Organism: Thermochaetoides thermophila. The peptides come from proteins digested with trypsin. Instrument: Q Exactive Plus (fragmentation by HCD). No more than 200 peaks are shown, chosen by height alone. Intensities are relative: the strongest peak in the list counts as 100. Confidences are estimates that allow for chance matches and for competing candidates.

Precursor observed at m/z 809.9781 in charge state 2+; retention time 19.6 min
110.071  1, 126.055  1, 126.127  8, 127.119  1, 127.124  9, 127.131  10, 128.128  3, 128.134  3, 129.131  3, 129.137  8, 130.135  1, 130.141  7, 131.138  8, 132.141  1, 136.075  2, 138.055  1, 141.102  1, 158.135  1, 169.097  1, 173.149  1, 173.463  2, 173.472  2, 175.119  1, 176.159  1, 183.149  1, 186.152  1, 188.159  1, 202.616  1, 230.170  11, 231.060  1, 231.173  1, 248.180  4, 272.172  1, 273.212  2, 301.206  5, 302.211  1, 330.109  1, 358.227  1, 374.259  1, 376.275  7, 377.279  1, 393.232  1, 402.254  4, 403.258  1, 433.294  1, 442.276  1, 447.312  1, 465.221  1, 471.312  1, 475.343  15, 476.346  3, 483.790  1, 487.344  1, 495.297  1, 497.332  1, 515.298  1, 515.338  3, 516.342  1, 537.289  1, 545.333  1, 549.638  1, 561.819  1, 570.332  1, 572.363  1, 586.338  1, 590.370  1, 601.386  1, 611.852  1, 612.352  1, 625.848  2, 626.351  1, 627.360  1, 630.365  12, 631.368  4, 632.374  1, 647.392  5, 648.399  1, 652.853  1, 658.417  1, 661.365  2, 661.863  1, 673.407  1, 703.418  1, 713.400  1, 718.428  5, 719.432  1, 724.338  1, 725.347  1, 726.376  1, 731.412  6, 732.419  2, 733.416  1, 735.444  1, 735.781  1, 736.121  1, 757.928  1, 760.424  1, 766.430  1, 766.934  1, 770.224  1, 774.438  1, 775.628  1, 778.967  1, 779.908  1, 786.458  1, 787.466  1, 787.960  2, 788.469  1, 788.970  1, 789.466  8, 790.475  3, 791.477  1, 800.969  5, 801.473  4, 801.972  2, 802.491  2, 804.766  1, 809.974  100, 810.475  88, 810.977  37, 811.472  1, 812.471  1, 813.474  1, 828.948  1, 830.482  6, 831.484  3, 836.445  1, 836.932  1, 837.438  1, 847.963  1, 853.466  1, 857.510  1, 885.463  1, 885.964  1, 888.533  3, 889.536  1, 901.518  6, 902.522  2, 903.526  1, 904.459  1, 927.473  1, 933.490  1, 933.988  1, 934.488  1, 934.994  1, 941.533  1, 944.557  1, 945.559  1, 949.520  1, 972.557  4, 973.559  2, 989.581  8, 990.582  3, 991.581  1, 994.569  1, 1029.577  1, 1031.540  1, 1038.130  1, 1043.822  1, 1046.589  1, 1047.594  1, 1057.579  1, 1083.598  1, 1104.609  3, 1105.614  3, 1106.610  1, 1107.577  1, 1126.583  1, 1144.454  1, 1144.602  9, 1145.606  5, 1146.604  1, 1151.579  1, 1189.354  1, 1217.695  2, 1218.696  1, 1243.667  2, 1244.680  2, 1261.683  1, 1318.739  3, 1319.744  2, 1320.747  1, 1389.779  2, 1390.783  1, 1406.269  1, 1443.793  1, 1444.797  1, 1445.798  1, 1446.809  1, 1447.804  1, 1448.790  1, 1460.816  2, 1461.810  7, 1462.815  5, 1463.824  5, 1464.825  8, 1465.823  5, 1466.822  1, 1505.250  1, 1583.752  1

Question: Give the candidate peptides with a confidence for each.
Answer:
1. (tmt)-ATLDTVAAGDVK(tmt), probability 0.90

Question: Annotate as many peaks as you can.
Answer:
126.127  reporter
127.119  reporter
127.124  reporter
127.131  reporter
128.128  reporter
128.134  reporter
129.131  reporter
129.137  reporter
130.135  reporter
130.141  reporter
131.138  reporter
132.141  reporter 13C
230.170  cleaved tag
231.173  cleaved tag 13C
273.212  a1
301.206  b1
302.211  b1 13C
374.259  a2
376.275  y1
377.279  y1 13C
402.254  b2
403.258  b2 13C
475.343  y2
476.346  y2 13C
487.344  a3
495.297  y8(2+)
497.332  b3-H2O
515.338  b3
516.342  b3 13C
572.363  y3-H2O
590.370  y3
612.352  b4-H2O
630.365  b4
631.368  b4 13C
632.374  b4 13C2
647.392  y4
648.399  y4 13C
703.418  a5
713.400  b5-H2O
718.428  y5
719.432  y5 13C
731.412  b5
732.419  b5 13C
733.416  b5 13C2
789.466  y6
790.475  y6 13C
791.477  y6 13C2
800.969  precursor-H2O(2+)
801.473  precursor-H2O(2+) 13C
801.972  precursor-H2O(2+) 13C2
802.491  a6
809.974  precursor(2+)
810.475  precursor(2+) 13C
810.977  precursor(2+) 13C2
811.472  precursor(2+) 13C3
812.471  b6-H2O
813.474  b6-H2O 13C
830.482  b6
831.484  b6 13C
888.533  y7
889.536  y7 13C
901.518  b7
902.522  b7 13C
903.526  b7 13C2
944.557  a8
972.557  b8
973.559  b8 13C
989.581  y8
990.582  y8 13C
991.581  y8 13C2
1029.577  b9
1104.609  y9
1105.614  y9 13C
1106.610  y9 13C2
1126.583  b10-H2O
1144.602  b10
1145.606  b10 13C
1146.604  b10 13C2
1217.695  y10
1218.696  y10 13C
1243.667  b11
1244.680  b11 13C
1318.739  y11
1319.744  y11 13C
1320.747  y11 13C2

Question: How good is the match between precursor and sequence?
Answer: Theoretical m/z 809.9744; mass error +4.5 ppm.

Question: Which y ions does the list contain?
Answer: y1, y2, y3, y4, y5, y6, y7, y8, y9, y10 and y11.

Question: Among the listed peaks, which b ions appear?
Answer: b1, b2, b3, b4, b5, b6, b7, b8, b9, b10 and b11.